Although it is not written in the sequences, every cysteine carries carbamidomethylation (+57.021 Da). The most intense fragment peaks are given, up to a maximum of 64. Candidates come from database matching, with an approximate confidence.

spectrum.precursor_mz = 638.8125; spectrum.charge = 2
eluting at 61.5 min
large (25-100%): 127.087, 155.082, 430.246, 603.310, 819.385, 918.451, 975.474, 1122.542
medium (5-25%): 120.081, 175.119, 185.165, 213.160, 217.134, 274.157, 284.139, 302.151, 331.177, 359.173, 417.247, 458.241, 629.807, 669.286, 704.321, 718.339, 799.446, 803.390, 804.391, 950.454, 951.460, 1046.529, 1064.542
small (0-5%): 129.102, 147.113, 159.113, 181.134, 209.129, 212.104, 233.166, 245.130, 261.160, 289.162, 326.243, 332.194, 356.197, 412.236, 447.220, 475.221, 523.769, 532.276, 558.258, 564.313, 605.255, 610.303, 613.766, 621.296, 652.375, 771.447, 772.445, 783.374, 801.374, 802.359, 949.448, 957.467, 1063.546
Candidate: GPFGVTDADLER [99%]
Molecular formula: C55H85N15O20
Calculated monoisotopic mass: 1275.6095 Da
Backbone bonds with an ion: 10 of 11
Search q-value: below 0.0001
Protein's organism: Toxoplasma gondii
Observed mass: 1275.610 Da
Peaks accounted for: {"120.081": "Imm-F", "127.087": "a2", "155.082": "b2", "175.119": "y1", "217.134": "int PF-CO", "245.130": "int PF", "274.157": "a3", "284.139": "b3-H2O", "302.151": "b3", "331.177": "a4", "359.173": "b4", "417.247": "y3", "430.246": "a5", "458.241": "b5", "532.276": "y4", "603.310": "y5", "610.303": "y11^2", "629.807": "precursor-H2O^2", "718.339": "y6", "801.374": "y7-H2O", "802.359": "y7-NH3", "819.385": "y7", "918.451": "y8", "957.467": "y9-H2O", "975.474": "y9", "1122.542": "y10"}
Probable co-eluting peptide: LVIFVEQDGQK, charge 2, m/z 638.35; its peaks: y1 147.113, b2 213.160, b3 326.243, y3 332.194, y4 447.220, y6 704.321, y7 803.390, y8 950.454, y9 1063.546

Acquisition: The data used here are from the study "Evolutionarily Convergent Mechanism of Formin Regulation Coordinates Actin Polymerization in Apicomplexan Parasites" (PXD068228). Sample organism: Toxoplasma gondii ME49. Experimental condition: strain: ME49; extract: in-gel tryptic digest. Proteins were digested with trypsin. What were the spectra measured on? Orbitrap Eclipse.